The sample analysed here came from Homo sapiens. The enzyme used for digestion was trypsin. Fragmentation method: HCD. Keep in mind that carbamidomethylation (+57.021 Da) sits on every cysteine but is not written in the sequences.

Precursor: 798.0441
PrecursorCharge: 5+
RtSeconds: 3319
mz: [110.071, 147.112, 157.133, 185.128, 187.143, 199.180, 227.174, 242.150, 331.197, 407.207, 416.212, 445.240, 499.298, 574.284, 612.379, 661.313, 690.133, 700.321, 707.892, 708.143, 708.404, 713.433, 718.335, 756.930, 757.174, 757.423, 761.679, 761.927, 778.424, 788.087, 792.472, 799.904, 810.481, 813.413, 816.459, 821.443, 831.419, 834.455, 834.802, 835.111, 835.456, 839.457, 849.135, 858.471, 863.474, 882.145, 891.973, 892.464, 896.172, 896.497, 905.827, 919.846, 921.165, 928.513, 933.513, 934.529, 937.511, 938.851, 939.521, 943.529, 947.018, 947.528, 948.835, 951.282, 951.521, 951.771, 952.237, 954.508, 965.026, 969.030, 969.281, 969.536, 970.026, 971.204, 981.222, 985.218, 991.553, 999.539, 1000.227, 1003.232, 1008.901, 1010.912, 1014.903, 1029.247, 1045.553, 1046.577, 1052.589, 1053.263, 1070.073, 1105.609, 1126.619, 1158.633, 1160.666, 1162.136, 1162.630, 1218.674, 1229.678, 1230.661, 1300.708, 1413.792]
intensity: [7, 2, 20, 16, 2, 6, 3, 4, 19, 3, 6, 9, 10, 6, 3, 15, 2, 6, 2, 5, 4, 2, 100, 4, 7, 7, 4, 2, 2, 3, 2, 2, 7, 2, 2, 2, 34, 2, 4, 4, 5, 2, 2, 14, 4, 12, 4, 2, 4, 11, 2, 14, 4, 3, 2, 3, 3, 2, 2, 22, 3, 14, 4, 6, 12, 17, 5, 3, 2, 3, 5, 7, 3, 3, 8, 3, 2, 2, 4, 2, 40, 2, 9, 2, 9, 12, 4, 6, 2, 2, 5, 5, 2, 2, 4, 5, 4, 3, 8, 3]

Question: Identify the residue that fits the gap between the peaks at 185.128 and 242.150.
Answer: Between the peaks lies a gap of 57.022, matching glycine (G), for which the residue mass is 57.021.

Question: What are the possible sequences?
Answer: LAGPSPYLGRFKVGSHDLTLVNLHLAALTLLGSENPSK 0.99

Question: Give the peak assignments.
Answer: 718.34 [y7], 831.42 [y8], 943.53 [b27^3+], 157.13 [a2], 331.20 [y3], 185.13 [b2], 661.31 [y6], 919.85 [b26^3+], 858.47 [b24^3+], 1046.58 [b20-H2O^2+], 1014.90 [b29^3+], 1045.55 [y10], 445.24 [y4], 981.22 [b28^3+], 1300.71 [y13], 110.07 [imm. H], 416.21 [y8^2+], 199.18 [internal LL-CO], 700.32 [y7-H2O], 574.28 [y5], 1158.63 [y11], 1218.67 [b23^2+], 756.93 [b15-H2O^2+], 1229.68 [y12], 1162.63 [b22^2+ iso1], 891.97 [b17^2+], 242.15 [b3], 1052.59 [b30^3+], 896.17 [b25^3+], 227.17 [internal LL], 1413.79 [y14], 407.21 [y8-H2O^2+], 1162.14 [b22^2+], 147.11 [y1], 834.46 [b16^2+], 813.41 [y8-H2O]

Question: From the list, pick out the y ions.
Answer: y1, y3, y4, y5, y6, y7, y8, y10, y11, y12, y13 and y14.

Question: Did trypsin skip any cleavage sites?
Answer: Number missed: 2, directly after R10 and K12.

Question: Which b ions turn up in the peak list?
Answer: b2, b3, b16, b17, b22, b23, b24, b25, b26, b27, b28, b29 and b30.

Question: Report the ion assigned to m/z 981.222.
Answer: The identity of the m/z 981.222 peak is b28^3+: the first 28 residues (LAGPSPYLGRFKVGSHDLTLVNLHLAAL), charge 3+.